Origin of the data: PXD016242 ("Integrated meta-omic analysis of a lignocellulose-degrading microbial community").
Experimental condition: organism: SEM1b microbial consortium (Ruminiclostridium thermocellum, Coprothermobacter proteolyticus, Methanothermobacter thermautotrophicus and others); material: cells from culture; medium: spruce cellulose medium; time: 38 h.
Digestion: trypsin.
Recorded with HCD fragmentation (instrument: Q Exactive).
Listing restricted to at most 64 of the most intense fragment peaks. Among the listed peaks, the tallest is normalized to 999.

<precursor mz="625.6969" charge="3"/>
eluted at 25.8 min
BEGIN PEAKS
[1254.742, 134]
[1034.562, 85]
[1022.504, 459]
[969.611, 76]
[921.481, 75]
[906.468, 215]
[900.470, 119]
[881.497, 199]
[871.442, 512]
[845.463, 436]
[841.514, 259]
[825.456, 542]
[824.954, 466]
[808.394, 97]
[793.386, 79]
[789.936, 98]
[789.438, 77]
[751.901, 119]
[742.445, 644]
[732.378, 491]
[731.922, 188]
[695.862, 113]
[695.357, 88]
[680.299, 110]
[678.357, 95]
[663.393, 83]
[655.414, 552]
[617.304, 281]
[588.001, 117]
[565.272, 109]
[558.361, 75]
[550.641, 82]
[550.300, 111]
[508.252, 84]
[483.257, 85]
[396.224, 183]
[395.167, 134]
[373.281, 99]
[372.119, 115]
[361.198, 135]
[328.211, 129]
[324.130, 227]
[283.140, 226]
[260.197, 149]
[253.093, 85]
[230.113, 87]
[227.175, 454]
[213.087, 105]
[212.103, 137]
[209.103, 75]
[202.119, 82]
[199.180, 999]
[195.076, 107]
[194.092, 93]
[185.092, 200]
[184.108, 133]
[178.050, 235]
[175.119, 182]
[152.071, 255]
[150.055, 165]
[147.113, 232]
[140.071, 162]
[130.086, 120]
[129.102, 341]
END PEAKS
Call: ILADHAGLDKVSPGQLIK
Posterior probability: 0.99
Chemical formula: C84H143N23O25 | Mass error: +3.4 ppm | Bonds covered: 16 of 17 | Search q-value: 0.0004 | Organism: Acetivibrio thermocellus | Neutral mass: 1874.069 Da
Ions assigned: 147.113 -> y1; 260.197 -> y2; 373.281 -> y3; 558.361 -> y5; 655.414 -> y6; 328.211 -> y6^2; 742.445 -> y7; 841.514 -> y8; 969.611 -> y9; 1254.742 -> y12; 663.393 -> y13^2; 731.922 -> y14^2; 789.438 -> y15^2; 824.954 -> y16^2; 881.497 -> y17^2; 588.001 -> y17^3; 227.175 -> b2; 550.300 -> b5; 678.357 -> b7; 396.224 -> b8^2; 906.468 -> b9; 1034.562 -> b10; 751.901 -> b15^2; 129.102 -> y1-H2O; 130.086 -> y1-NH3; 199.180 -> a2; 185.092 -> int(SP); 209.103 -> int(HA); 253.093 -> int(DH); 283.140 -> int(PGQ); 324.130 -> int(ADH); 395.167 -> int(ADHA); 789.936 -> y15^2 13C; 825.456 -> y16^2 13C